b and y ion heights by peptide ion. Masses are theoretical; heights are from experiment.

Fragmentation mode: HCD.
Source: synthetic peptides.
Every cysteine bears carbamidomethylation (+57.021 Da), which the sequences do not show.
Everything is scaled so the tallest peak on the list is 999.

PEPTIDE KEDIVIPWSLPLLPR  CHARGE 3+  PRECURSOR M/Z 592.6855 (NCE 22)
272.172 20 y2
298.200 500 y5 2+
354.742 70 y6 2+
385.256 30 y3
398.234 40 b7 2+
486.256 10 b4
491.274 30 b8 2+
498.340 40 y4
534.790 90 b9 2+
539.824 230 y9 2+
585.324 60 b5
591.332 40 b10 2+
595.393 999 y5
698.408 330 b6
708.477 50 y6
795.509 110 y7
981.540 60 b8
1068.572 120 b9
1078.641 20 y9
1181.656 120 b10

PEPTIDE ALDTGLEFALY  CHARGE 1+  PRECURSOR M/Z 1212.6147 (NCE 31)
182.081 30 y1
185.128 160 b2
295.165 170 y2
300.155 470 b3
401.203 719 b4
458.225 999 b5
571.309 639 b6
700.351 679 b7
847.420 579 b8
918.457 490 b9

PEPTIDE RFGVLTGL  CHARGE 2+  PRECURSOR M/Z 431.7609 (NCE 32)
132.102 779 y1
189.123 939 y2
290.171 190 y3
304.177 20 b2
337.703 40 b6 2+
361.198 130 b3
460.267 999 b4
573.351 829 b5
674.398 529 b6
731.420 699 b7

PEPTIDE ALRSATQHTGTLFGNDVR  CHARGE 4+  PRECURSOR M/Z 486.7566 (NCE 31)
175.119 180 y1
274.187 805 y2
354.177 83 y6 2+
389.214 166 y3
433.236 180 b8 2+
462.249 28 b13 3+
481.256 28 b14 3+
483.759 250 b9 2+
503.257 333 y4
512.270 236 b10 2+
560.279 999 y5
562.794 666 b11 2+
600.346 28 b6
619.336 264 b12 2+
692.870 28 b13 2+
707.347 236 y6
728.405 208 b7
865.464 83 b8

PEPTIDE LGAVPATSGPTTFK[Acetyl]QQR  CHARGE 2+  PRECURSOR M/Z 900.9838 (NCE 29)
171.113 110 b2
175.119 30 y1
242.150 579 b3
303.178 40 y2
341.218 100 b4
431.236 50 y3
509.308 20 b6
524.283 30 y8 2+
552.793 30 y9 2+
596.309 20 y10 2+
601.342 50 y4
610.356 10 b7
646.833 50 y11 2+
730.878 999 y13 2+
748.410 70 y5
780.412 60 y14 2+
849.458 60 y6
950.505 20 y7
1047.558 250 y8
1104.580 270 y9
1191.612 260 y10
1292.659 170 y11
1363.696 80 y12
1460.749 849 y13

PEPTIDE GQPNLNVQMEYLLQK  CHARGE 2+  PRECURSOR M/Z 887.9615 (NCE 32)
147.113 186 y1
186.087 480 b2
275.171 320 y2
283.140 13 b3
388.255 440 y3
397.183 40 b4
501.340 306 y4
510.267 120 b5
624.310 40 b6
664.403 333 y5
723.378 53 b7
746.895 13 y12 2+
793.445 266 y6
795.421 999 y13 2+
851.437 13 b8
924.486 440 y7
1052.544 759 y8
1151.613 400 y9
1265.656 653 y10
1378.740 333 y11
1492.783 107 y12
1589.836 346 y13

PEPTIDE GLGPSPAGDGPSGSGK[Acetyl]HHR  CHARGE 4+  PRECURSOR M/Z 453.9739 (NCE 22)
171.113 200 b2
175.119 10 y1
228.134 50 b3
312.178 10 y2
325.187 10 b4
335.506 300 y9 3+
354.513 130 y10 3+
382.202 40 y6 2+
392.855 10 y11 3+
410.712 170 y7 2+
412.219 150 b5
454.228 999 y8 2+
467.892 390 y14 3+
496.903 80 y15 3+
502.755 460 y9 2+
509.272 70 b6
529.254 100 y16 3+
531.265 380 y10 2+
548.261 400 y17 3+
580.309 80 b7
588.779 180 y11 2+
617.290 450 y12 2+
637.330 40 b8
652.808 110 y13 2+
701.335 290 y14 2+
744.851 110 y15 2+
752.357 50 b9
809.379 50 b10